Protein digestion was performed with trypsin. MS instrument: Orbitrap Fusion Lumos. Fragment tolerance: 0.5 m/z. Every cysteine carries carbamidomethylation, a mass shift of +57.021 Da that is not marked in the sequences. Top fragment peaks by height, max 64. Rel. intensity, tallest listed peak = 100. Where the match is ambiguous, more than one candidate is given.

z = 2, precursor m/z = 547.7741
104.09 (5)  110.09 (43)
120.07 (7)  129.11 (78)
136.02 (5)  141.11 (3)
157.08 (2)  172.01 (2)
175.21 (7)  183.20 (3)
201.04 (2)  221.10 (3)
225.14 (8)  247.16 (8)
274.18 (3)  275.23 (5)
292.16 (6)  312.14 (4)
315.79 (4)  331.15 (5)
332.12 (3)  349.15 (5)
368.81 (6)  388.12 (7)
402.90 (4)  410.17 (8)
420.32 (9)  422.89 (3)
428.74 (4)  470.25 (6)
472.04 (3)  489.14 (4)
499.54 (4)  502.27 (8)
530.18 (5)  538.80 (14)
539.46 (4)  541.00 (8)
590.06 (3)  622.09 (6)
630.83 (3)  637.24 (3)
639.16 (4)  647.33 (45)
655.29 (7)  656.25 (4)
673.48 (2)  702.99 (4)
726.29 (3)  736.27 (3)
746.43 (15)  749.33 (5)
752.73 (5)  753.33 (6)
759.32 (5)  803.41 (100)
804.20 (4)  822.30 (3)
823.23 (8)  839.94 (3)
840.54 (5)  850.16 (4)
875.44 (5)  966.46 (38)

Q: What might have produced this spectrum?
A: {"KYGVGTCGPR": "99%"}

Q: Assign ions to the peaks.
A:
136.02: imm. Y
175.21: y1
274.18: b2-H2O
275.23: b2-NH3
292.16: b2
312.14: y3-NH3
331.15: b3-H2O
349.15: b3
420.32: a4
538.80: p-H2O++
647.33: y6
746.43: y7
749.33: b7-NH3
803.41: y8
823.23: b8
966.46: y9

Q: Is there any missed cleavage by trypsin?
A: After K1; 1 in total.